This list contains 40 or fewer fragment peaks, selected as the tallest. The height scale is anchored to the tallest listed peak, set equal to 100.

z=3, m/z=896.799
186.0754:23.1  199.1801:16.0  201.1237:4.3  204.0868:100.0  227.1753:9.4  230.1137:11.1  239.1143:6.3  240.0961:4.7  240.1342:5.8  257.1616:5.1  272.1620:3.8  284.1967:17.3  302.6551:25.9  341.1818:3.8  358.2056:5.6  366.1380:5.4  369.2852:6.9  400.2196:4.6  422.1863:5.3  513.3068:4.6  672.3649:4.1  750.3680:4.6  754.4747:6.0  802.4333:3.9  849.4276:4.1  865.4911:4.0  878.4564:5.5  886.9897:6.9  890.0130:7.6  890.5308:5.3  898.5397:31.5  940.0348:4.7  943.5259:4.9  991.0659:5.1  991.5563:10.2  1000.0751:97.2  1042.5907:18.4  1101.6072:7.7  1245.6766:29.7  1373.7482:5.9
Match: no reliable match
Precursor neutral mass: 2687.375 Da

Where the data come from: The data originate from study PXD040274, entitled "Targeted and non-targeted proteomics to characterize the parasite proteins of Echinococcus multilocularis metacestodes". Sample origin: Echinococcus multilocularis. Experimental condition: material: metacestode vesicle tissue; method: nanoLC C18, Q Exactive, data-dependent label-free. Protease used: trypsin. Fragmentation was done with HCD.